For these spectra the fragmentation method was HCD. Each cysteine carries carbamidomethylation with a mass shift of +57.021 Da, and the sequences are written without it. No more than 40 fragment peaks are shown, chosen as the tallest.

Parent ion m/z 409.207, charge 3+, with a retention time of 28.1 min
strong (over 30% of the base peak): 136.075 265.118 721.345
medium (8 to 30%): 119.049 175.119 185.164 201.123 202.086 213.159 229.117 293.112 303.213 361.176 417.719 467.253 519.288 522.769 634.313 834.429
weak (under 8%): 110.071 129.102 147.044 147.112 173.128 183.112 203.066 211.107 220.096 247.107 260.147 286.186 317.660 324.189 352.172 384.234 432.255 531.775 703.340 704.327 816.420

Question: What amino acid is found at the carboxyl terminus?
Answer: Arginine, i.e. R.

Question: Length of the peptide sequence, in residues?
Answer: Residues: 10.

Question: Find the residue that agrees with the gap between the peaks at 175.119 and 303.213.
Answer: Observed 128.094, residue mass 128.095, matched to lysine (K).

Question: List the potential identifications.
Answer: {"YEVLSDSEKR": 0.99}

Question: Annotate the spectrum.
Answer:
136.075: imm(Y)
721.345: y6
265.118: a2
834.429: y7
417.719: y7++
185.164: int(VL-CO)
361.176: y6++
519.288: y4
293.112: b2
634.313: y5
201.123: int(LS)
467.253: y8++
303.213: y2
522.769: y9-H2O++
175.119: y1
213.159: int(VL)
229.117: int(EV)
183.112: int(LS-H2O)
531.775: y9++
260.147: y4++
703.340: y6-H2O
432.255: y3
211.107: int(EV-H2O)
352.172: y6-H2O++
317.660: y5++
816.420: y7-H2O
173.128: int(LS-CO)
286.186: y2-NH3
203.066: int(SD)